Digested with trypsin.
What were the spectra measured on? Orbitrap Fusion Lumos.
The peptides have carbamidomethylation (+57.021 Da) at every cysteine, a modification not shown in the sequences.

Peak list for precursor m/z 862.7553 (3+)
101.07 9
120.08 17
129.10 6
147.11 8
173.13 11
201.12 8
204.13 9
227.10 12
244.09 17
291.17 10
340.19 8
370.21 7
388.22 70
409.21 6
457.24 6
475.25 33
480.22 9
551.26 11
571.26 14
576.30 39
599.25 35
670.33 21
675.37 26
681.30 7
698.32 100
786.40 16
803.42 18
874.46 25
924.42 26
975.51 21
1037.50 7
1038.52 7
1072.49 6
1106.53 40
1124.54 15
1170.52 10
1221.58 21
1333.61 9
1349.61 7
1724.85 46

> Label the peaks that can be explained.
698.32: b6
388.22: y4
576.30: y6
599.25: b5
475.25: y5
675.37: y7
924.42: b8
874.46: y9
975.51: y10
670.33: a6
1221.58: y12
803.42: y8
120.08: imm. F
244.09: int. DQ
786.40: y8-NH3
1124.54: b10
227.10: int. PE
173.13: int. IS-CO
291.17: y3
101.07: imm. Q
480.22: int. DQHV
204.13: y2
340.19: int. PEI
201.12: int. IS
147.11: y1
1037.50: b9
681.30: b6-NH3
370.21: y4-H2O
129.10: y1-H2O
457.24: y5-H2O

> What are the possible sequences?
- FADQHVPEISIQDMTAQVTSPSGK (99%)